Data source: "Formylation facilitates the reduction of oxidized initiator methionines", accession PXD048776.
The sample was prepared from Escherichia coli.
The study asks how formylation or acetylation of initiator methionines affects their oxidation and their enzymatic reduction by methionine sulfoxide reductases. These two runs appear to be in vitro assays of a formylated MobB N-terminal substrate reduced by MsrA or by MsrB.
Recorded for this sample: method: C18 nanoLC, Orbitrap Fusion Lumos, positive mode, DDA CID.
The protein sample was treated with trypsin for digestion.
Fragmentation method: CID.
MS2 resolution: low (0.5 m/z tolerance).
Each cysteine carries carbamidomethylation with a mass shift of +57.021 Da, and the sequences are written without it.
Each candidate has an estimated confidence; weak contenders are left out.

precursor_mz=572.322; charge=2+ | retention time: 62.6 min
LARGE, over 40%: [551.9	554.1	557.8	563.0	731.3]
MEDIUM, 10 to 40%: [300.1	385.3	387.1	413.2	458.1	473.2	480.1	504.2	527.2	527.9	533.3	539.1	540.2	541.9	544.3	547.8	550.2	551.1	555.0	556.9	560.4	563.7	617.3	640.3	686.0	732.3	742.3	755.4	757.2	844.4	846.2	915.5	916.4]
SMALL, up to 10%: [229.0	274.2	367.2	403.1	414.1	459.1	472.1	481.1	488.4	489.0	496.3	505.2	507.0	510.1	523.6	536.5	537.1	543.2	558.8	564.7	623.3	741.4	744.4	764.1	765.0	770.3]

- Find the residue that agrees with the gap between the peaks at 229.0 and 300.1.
  For a gap of 71.1, the match is alanine (A), with residue mass 71.0.

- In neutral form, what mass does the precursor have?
  1142.629 Da [(m/z − 1.00728) × 2].

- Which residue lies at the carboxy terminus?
  R, arginine.

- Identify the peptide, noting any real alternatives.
  1) IDAINITEVR, probability 99%

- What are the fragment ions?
  731.3	y6
563.0	precursor-H2O 2+
504.2	y4
458.1	y8 2+
915.5	y8
732.3	y6 isotope
413.2	b4
617.3	y5
527.2	b5
640.3	b6
844.4	y7
300.1	b3
916.4	y8 isotope
510.1	b5-NH3
403.1	y3
505.2	y4 isotope
274.2	y2
741.4	b7
623.3	b6-NH3
229.0	b2
414.1	b4 isotope

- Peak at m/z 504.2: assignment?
  mz=504.2; ion=y4; description=the last 4 residues (TEVR), charge 1+

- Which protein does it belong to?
  Respiratory nitrate reductase 2 beta chain (narY, P19318), residues 499 to 508.